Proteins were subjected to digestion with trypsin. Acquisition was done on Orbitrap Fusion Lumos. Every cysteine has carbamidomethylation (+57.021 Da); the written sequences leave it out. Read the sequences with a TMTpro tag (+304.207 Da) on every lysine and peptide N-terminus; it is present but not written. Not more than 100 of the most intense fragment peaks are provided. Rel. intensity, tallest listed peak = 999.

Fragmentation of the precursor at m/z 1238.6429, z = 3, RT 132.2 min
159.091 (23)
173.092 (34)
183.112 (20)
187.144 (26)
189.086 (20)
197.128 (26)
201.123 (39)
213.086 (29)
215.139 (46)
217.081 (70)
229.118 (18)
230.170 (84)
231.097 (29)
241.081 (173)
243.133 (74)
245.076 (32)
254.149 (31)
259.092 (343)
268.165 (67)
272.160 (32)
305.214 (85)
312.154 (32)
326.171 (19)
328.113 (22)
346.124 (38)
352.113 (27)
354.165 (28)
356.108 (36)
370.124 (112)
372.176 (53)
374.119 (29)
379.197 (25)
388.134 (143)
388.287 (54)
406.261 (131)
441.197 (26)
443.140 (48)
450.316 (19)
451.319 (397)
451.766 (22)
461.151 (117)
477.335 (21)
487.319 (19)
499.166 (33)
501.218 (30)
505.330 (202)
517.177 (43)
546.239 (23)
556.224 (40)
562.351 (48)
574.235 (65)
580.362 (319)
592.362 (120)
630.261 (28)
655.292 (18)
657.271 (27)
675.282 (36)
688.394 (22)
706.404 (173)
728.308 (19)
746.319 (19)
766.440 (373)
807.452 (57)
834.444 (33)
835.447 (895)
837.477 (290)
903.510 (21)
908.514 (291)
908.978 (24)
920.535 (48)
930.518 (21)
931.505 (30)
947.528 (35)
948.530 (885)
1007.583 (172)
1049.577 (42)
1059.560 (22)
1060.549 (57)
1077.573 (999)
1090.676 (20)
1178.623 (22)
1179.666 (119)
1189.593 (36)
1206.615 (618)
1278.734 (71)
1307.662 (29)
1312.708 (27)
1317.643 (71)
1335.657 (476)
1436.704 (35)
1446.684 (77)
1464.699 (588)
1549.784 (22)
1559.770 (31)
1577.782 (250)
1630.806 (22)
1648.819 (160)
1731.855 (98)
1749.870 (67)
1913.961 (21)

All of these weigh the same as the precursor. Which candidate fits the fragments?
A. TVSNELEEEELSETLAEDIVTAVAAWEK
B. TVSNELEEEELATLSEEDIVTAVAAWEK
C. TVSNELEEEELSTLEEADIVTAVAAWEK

Best fit: B

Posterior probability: 99%
Explained peaks:
159.091	immonium W
173.092	internal AT
183.112	internal LS-H2O
187.144	internal TL-CO
189.086	internal SE-CO
197.128	internal TL-H2O
201.123	internal LS
215.139	internal TL
217.081	internal SE
229.118	internal DI
231.097	internal EE-CO
241.081	internal EE-H2O
243.133	internal EL
245.076	internal ED
254.149	internal VTA-H2O
259.092	internal EE
272.160	internal VTA
305.214	whole tag
328.113	internal SEE-H2O
346.124	internal SEE
354.165	internal ELE-H2O
356.108	internal EED-H2O
370.124	internal EEE-H2O
372.176	internal ELE
374.119	internal EED
388.134	internal EEE
406.261	b1
451.319	y1
461.151	internal SEED
477.335	a2
487.319	b2-H2O
501.218	internal ELEE
505.330	b2
517.177	internal EEEE
562.351	y2-H2O
580.362	y2
592.362	b3
688.394	b4-H2O
706.404	b4
766.440	y3
807.452	a5
835.447	b5
837.477	y4
908.514	y5
920.535	a6
930.518	b6-H2O
931.505	b6-NH3
948.530	b6
1007.583	y6
1049.577	a7
1059.560	b7-H2O
1060.549	b7-NH3
1077.573	b7
1178.623	a8
1179.666	y8
1189.593	b8-NH3
1206.615	b8
1278.734	y9
1307.662	a9
1317.643	b9-H2O
1335.657	b9
1436.704	a10
1446.684	b10-H2O
1464.699	b10
1549.784	a11
1559.770	b11-H2O
1577.782	b11
1630.806	b12-H2O
1648.819	b12
1731.855	b13-H2O
1749.870	b13